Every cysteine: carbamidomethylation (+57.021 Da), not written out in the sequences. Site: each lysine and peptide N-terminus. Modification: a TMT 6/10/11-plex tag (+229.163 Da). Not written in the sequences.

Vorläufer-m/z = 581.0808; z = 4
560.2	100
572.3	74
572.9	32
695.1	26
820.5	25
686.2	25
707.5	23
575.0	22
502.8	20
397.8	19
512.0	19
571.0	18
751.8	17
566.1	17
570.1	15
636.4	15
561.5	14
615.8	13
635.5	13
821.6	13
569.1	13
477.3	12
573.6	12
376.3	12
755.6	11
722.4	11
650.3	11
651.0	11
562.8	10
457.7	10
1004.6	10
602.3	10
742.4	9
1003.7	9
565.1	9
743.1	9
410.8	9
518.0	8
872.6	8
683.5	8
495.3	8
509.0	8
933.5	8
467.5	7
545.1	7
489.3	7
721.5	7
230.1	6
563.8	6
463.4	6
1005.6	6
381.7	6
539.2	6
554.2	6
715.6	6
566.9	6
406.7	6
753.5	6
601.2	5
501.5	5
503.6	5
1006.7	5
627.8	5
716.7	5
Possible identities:
#1 SNEFIITQHPLPHTTK	99%
Modified residues: only the fixed ones
Formula: C100[13C]8H171N25[15N]2O29
Calculated mass: 2320.2945 Da
Explained intensity: 39%
Backbone bonds with an ion: 8 of 15
Order not shown by the fragments: S1-E3, T7-H9, P10-L11, P12-T14
Explained peaks:
* 376.3 = y1
* 477.3 = y2
* 512.0 = y7(2+)
* 560.2 = b3
* 572.9 = b8-H2O(2+)
* 635.5 = y9-H2O(2+)
* 650.3 = b9(2+)
* 695.1 = y10(2+)
* 707.5 = b4
* 751.8 = y11(2+)
* 755.6 = b11(2+)
* 820.5 = b5
* 821.6 = b5+i
* 872.6 = b13(2+) or y13-H2O(2+)
* 933.5 = b6
* 1004.6 = y7-H2O

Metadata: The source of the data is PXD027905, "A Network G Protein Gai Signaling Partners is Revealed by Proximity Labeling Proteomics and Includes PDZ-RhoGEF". Species: Homo sapiens. Proteolysis: trypsin. Run on Orbitrap Fusion, fragmented with CID. MS2 resolution: low (0.5 m/z tolerance).